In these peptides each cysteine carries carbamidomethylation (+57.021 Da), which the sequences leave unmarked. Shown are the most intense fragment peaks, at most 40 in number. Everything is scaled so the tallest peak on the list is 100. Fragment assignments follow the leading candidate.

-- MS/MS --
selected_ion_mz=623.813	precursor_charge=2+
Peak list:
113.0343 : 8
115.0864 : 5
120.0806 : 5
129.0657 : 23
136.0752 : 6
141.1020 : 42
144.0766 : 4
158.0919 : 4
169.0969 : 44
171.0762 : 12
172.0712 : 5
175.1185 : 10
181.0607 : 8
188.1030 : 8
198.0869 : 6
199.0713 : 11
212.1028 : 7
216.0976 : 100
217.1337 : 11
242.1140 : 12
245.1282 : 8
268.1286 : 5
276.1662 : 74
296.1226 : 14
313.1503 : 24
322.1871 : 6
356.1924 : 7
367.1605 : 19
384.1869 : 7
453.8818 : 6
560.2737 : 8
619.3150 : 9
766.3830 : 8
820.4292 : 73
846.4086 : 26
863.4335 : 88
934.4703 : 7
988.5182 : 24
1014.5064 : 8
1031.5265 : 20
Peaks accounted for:
175.12  y1 +R
276.17  y2 +T
619.32  y5 +GK[Carbamyl]D
766.38  y6 +F
863.43  y7 +P
934.47  y8 +A
1031.53  y9 +P
216.10  b2 +TN
313.15  b3 +P
384.19  b4 +A
158.09  y1-NH3
846.41  y7-NH3
1014.51  y9-NH3
198.09  b2-H2O
199.07  b2-NH3
296.12  b3-NH3
367.16  b4-NH3
188.10  a2
356.19  a4
141.10  int PA-CO
169.10  int PA
212.10  int NP
217.13  int PF-CO
245.13  int PF
120.08  imm F
Best match: TNPAPFGK[Carbamyl]DTR
Confidence: 85%
Alternatives: nothing close
PTMs: carbamylation on K8 | Theoretical neutral mass: 1245.6102 Da | Intensity explained: 73% | Cleavages seen: 7 of 10 | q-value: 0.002 | Protein match: Phycobiliprotein ApcE (apcE, P28035) | Residues: 477-487 | Protein's organism: Synechococcus sp.

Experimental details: Origin (species): Synechococcus elongatus PCC 7942 = FACHB-805. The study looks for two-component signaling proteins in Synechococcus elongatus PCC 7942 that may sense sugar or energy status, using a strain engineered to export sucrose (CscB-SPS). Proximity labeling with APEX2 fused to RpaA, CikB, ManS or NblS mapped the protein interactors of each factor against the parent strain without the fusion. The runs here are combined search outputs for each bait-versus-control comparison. Recorded for this sample: strain: PCC 7942; material: cells; genotype: sucrose export strain (CscB-SPS); extract: streptavidin-enriched biotinylated proteins; comparison: ManS-APEX2 bait versus parent strain without fusion. Protease for the digest: trypsin. What were the spectra measured on? Q Exactive. Fragment m/z values are singly charged equivalents where a charge could be assigned, and as recorded otherwise.